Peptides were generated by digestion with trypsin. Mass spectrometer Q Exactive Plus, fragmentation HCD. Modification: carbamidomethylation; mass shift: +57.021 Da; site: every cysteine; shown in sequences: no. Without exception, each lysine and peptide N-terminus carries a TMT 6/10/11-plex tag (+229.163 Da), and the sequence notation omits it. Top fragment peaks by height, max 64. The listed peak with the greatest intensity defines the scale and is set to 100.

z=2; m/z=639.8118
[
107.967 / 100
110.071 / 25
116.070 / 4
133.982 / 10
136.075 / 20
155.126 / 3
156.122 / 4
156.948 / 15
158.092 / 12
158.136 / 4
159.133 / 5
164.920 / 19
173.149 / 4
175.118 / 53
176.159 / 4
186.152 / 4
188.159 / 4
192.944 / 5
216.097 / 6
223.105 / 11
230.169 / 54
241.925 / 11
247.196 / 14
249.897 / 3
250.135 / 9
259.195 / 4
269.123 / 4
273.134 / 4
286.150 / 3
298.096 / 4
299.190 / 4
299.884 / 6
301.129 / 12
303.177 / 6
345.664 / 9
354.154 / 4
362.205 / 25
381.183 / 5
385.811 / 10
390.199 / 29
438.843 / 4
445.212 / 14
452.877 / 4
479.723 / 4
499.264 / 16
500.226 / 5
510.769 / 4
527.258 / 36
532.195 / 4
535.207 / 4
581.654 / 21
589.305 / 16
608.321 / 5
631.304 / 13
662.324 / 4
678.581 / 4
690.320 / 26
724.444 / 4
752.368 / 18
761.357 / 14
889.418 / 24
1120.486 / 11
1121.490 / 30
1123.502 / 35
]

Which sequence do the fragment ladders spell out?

The precursor, m/z 639.8118 with charge state 2+, has neutral mass 1277.609 Da.

y ladder as read from the C-terminus, with water plus a proton (19.018) as the base:
y1 175.118: +156.100 = R
y2 303.177: +128.059 = Q
y? 589.305: +286.128 = a gap (residues unknown)
y? 752.368: +163.063 = Y
End of the y ladder to MH+: 526.25 = a gap that could be C(+57.02) + H, after taking off the terminal +229.16

b series (read from the N-terminus; start 1.007, a proton):
b1 390.199: +389.192 = C(+57.02) with the terminal +229.16
b2 527.258: +137.059 = H
b3 690.320: +163.062 = Y
b4 761.357: +71.037 = A
b5 889.418: +128.061 = Q
Subtracting water and the last b ion from MH+: 371.19 = a gap (residues unknown)

Across the two ladders, b 889.418 to the complement of y 303.177: 87.03 = S

matched_peptide = CHYAQSQR; calculated_mass = 1277.614 Da.

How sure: almost certain, 99%
Peak assignments:
| m/z | ion |
|---|---|
| 110.071 | imm H |
| 136.075 | imm Y |
| 158.092 | y1-17 |
| 175.118 | y1 |
| 216.097 | int QS |
| 230.169 | cleaved tag |
| 273.134 | int HY-28 |
| 286.150 | y2-17 |
| 301.129 | int HY |
| 303.177 | y2 |
| 362.205 | a1 |
| 381.183 | b4^2+ |
| 390.199 | b1 |
| 445.212 | b5^2+ |
| 479.723 | b6-18^2+ |
| 499.264 | a2 |
| 500.226 | int HYAQ |
| 527.258 | b2 |
| 589.305 | y5 |
| 631.304 | parent-17^2+ |
| 662.324 | a3 |
| 690.320 | b3 |
| 752.368 | y6 |
| 761.357 | b4 |
| 889.418 | b5 |